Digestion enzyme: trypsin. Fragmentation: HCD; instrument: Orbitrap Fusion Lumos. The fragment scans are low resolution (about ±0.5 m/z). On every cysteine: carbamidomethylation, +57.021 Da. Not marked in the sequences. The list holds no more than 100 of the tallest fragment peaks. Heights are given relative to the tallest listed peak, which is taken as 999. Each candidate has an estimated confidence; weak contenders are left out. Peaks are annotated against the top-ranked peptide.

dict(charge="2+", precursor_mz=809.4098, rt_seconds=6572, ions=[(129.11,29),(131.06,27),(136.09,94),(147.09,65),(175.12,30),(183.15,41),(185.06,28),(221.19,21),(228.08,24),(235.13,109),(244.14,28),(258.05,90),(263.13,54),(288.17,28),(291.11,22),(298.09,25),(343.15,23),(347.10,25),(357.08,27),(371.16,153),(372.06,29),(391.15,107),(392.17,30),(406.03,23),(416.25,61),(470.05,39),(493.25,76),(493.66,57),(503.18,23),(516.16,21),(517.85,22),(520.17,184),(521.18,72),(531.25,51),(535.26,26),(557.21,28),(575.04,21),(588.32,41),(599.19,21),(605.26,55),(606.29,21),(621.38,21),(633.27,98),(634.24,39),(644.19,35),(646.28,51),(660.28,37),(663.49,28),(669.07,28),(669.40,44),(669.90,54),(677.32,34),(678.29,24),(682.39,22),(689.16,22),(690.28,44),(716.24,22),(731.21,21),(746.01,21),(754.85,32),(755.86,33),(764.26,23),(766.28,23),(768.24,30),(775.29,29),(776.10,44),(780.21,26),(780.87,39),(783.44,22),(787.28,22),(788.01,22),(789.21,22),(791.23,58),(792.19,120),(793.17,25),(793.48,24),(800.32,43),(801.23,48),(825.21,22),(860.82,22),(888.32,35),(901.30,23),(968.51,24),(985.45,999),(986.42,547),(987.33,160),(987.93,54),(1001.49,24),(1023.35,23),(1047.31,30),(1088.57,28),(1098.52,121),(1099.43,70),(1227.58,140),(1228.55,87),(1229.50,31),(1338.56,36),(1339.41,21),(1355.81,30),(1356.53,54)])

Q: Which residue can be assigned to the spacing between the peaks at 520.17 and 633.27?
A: A gap of 113.10 fits leucine or isoleucine (L/I), residue mass 113.08.

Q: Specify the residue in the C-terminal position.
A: R, arginine.

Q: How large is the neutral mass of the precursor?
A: 1616.805 Da; that is (m/z − 1.00728) times 2.

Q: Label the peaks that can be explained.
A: {"175.12": "y1 +R", "288.17": "y2 +L", "416.25": "y4 +GA", "531.25": "y5 +D", "646.28": "y6 +D", "775.29": "y7 +E", "888.32": "y8 +L", "985.45": "y9 +P", "1098.52": "y10 +L", "1227.58": "y11 +E", "263.13": "b2 +YV", "391.15": "b3 +Q", "520.17": "b4 +E", "633.27": "b5 +L", "1338.56": "y12-NH3", "503.18": "b4-NH3", "235.13": "a2", "392.17": "b3 13C", "521.18": "b4 13C", "634.24": "b5 13C", "986.42": "y9 13C", "1099.43": "y10 13C", "1228.55": "y11 13C", "1339.41": "y12-NH3 13C"}

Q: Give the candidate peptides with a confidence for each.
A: YVQELPLEDDGALR
Chance of being right: 0.99